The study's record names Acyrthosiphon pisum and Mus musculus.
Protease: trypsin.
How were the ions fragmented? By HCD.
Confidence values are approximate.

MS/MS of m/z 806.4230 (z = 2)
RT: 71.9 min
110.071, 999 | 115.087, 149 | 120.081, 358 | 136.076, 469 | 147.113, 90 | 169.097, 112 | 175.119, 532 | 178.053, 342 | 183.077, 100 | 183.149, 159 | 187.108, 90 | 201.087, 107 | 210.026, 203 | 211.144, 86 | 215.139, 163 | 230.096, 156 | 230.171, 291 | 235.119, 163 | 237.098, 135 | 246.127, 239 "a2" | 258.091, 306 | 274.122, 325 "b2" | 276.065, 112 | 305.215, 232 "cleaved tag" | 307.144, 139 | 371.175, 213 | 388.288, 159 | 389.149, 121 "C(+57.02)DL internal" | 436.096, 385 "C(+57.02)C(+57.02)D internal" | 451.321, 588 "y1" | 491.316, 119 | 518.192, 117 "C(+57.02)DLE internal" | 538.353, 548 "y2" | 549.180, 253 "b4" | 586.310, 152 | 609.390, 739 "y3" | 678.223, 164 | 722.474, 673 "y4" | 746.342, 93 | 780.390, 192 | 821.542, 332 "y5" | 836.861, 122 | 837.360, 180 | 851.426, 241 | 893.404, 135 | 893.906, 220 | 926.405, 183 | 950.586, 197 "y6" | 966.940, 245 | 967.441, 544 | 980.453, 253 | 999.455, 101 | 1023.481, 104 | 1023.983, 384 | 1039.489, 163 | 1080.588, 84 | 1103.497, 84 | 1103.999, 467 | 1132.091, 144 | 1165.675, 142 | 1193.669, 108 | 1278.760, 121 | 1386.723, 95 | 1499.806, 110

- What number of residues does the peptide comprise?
  A total of 11 residues.

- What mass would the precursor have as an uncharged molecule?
  The m/z less the proton mass (1.00728), all multiplied by 2, is 1610.831 Da.

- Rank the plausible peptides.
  {"IC(+57.02)C(+57.02)DLEVLASK(+304.21)": "near certain"}

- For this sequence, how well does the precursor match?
  Theoretical m/z 806.4239; mass error -1.1 ppm.

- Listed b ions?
  b2 and b4.

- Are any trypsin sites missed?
  Zero.

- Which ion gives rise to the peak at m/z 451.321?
  The ion at m/z 451.321 is y1, corresponding to the last residue (K), charge 1+.